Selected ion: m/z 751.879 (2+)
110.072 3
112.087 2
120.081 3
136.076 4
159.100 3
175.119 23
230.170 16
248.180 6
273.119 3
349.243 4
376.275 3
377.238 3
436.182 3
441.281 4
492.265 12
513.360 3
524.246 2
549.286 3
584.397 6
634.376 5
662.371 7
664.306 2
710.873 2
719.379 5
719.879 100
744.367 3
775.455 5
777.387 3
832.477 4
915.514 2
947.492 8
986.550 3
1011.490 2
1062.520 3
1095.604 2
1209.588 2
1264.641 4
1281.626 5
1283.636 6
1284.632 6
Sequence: [+229.1629]-FDGILGM[+15.9949]AYDR (confidence 0.99)
Modified residues: a TMT 6/10/11-plex tag on the N-terminus and oxidation on M7; Calculated monoisotopic mass: 1501.7438 Da; Intensity explained: 80%; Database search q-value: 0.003; Precursor neutral mass: 1501.743 Da
Ion assignments: 112.087 imm(R-NH3); 120.081 imm(F); 136.076 imm(Y); 175.119 y(1); 230.170 intact tag; 273.119 y(2)-NH3; 349.243 a(1); 377.238 b(1); 436.182 y(3)-NH3; 492.265 b(2); 524.246 y(4); 549.286 b(3); 634.376 a(4); 662.371 b(4); 664.306 y(6)-CH4SO; 719.879 p-CH4SO(2+); 775.455 b(5); 777.387 y(7)-CH4SO; 832.477 b(6); 915.514 b(7)-CH4SO; 947.492 y(9)-CH4SO; 986.550 b(8)-CH4SO; 1011.490 y(9); 1062.520 y(10)-CH4SO; 1264.641 b(10)-CH4SO

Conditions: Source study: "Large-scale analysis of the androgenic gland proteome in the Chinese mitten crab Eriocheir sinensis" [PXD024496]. Derived from Eriocheir sinensis. Recorded for this sample: material: androgenic gland. Digestion was done with trypsin. Acquisition details: instrument Q Exactive HF, fragmentation HCD.